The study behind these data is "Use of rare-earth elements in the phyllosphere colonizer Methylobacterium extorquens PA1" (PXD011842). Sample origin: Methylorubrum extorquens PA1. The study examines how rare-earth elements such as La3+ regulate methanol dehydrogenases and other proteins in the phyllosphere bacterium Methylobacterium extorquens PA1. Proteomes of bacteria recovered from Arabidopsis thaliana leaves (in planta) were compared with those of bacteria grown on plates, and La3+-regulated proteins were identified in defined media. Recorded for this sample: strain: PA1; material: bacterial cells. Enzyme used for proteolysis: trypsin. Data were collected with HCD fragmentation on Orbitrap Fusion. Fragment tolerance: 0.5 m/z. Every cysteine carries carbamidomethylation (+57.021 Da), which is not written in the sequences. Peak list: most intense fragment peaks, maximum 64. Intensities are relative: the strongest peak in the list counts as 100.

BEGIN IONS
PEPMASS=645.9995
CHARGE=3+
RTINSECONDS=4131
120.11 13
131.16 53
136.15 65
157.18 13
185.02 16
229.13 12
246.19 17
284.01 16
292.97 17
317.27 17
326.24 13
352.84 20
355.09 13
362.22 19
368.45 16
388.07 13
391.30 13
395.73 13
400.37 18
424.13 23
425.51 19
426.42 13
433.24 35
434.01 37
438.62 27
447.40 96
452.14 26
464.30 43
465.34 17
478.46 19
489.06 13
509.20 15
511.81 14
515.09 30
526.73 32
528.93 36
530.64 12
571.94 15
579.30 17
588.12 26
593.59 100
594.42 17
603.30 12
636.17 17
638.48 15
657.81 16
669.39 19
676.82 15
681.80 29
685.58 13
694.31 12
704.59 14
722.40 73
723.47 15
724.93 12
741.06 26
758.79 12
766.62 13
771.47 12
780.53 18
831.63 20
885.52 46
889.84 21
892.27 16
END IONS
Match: SAPSLKAPEGLYEEFAAR
Reliability: 0.99
Other contenders: none close
PTMs: none; Elemental formula: C87H134N22O28; Precursor error: +1.5 ppm; Share of listed intensity explained: 32%; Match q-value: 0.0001; Organism: Methylorubrum extorquens
Fragment assignments:
- 722.40: y6
- 136.15: immonium Y
- 131.16: a2
- 885.52: y7
- 464.30: y4
- 526.73: b11^2+
- 741.06: y13^2+
- 889.84: y16^2+
- 246.19: y2
- 292.97: b6^2+
- 465.34: y4 13C
- 317.27: y3
- 676.82: y12^2+
- 723.47: y6 13C
- 120.11: immonium F
- 157.18: y1-H2O